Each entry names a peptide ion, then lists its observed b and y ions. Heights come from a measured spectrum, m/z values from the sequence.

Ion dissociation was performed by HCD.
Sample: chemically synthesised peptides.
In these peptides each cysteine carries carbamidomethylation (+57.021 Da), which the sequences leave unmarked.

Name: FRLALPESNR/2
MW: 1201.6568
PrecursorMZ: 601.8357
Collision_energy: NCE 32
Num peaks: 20
175.119 176 y(1)
289.162 14 y(2)
301.648 6 y(5)++
304.177 143 b(2)
349.721 16 b(6)++
358.190 13 y(6)++
376.194 232 y(3)
414.242 4 b(7)++
417.261 29 b(3)
457.758 4 b(8)++
488.298 164 b(4)
505.237 10 y(4)
528.301 35 y(9)++
601.382 999 b(5)
715.373 90 y(6)
786.410 138 y(7)
827.477 188 b(7)
899.495 255 y(8)
914.509 31 b(8)
1028.552 65 b(9)

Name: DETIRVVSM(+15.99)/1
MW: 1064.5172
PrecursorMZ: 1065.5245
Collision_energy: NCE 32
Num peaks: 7
245.077 295 b(2)
346.124 555 b(3)
615.310 999 b(5)
714.378 320 b(6)
821.455 472 y(7)
900.479 951 b(8)
950.498 886 y(8)

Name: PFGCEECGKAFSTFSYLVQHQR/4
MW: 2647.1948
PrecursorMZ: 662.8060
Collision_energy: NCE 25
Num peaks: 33
147.417 67 y(3)+++
175.119 71 y(1)
220.622 50 y(3)++
245.128 208 b(2)
302.150 40 b(3)
303.178 103 y(2)
334.185 65 y(5)++
390.727 65 y(6)++
440.236 189 y(3)
472.259 70 y(7)++
515.775 104 y(8)++
568.295 325 y(4)
589.309 83 y(9)++
591.223 44 b(5)
639.833 47 y(10)++
643.653 126 y(16)+++
667.363 363 y(5)
683.349 101 y(11)++
720.266 70 b(6)
729.681 63 y(18)+++
736.303 66 b(13)++
756.883 162 y(12)++
780.448 175 y(6)
783.025 73 y(19)+++
792.402 70 y(13)++
802.032 999 y(20)+++
851.055 617 y(21)+++
853.353 99 b(15)++
880.296 47 b(7)
884.960 51 y(15)++
934.885 147 b(16)++
943.511 35 y(7)
1030.543 86 y(8)

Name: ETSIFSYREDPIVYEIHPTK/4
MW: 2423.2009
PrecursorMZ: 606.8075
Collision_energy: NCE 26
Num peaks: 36
147.113 41 y(1)
231.098 70 b(2)
248.160 13 y(2)
298.182 17 y(5)++
318.130 19 b(3)
345.213 253 y(3)
362.703 14 y(6)++
399.561 60 y(10)+++
431.214 31 b(4)
444.235 232 y(7)++
482.272 124 y(4)
493.769 202 y(8)++
532.951 24 y(13)+++
550.311 21 y(9)++
587.305 79 y(14)+++
595.356 159 y(5)
598.837 158 y(10)++
614.778 16 b(10)++
616.316 379 y(15)+++
656.351 7 y(11)++
663.304 20 b(11)++
665.339 999 y(16)+++
703.033 94 y(17)+++
719.846 22 b(12)++
720.872 9 y(12)++
724.399 229 y(6)
732.044 134 y(18)+++
765.727 15 y(19)+++
880.454 24 y(14)++
887.462 625 y(7)
923.970 67 y(15)++
986.531 339 y(8)
997.505 132 y(16)++
1099.615 15 y(9)
1196.667 16 y(10)
1228.548 12 b(10)

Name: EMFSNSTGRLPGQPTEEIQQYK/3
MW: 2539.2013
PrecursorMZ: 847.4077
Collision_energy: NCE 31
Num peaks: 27
147.113 245 y(1)
261.090 912 b(2)
310.176 338 y(2)
408.159 119 b(3)
438.235 246 y(3)
566.293 265 y(4)
568.285 701 y(9)++
679.377 182 y(5)
709.352 118 y(12)++
808.420 212 y(6)
843.944 63 y(14)++
872.455 436 y(15)++
922.979 336 y(16)++
931.423 65 b(17)++
937.463 341 y(7)
966.495 552 y(17)++
1010.436 80 b(9)
1023.516 491 y(18)++
1038.510 295 y(8)
1067.032 759 y(19)++
1123.520 198 b(10)
1135.563 999 y(9)
1140.566 322 y(20)++
1277.594 65 b(12)
1320.643 63 y(11)
1405.653 213 b(13)
1417.696 171 y(12)

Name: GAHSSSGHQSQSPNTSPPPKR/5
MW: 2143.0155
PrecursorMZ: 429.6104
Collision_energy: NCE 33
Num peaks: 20
175.119 145 y(1)
249.163 211 y(4)++
266.125 321 b(3)
297.690 671 y(5)++
331.854 187 y(9)+++
341.206 114 y(6)++
353.157 168 b(4)
361.154 185 b(8)++
400.267 422 y(3)
425.184 440 b(9)++
468.700 484 b(10)++
497.319 656 y(4)
532.729 165 b(11)++
576.245 192 b(12)++
584.242 138 b(7)
594.372 999 y(5)
681.404 236 y(6)
721.301 202 b(8)
782.452 212 y(7)
896.495 72 y(8)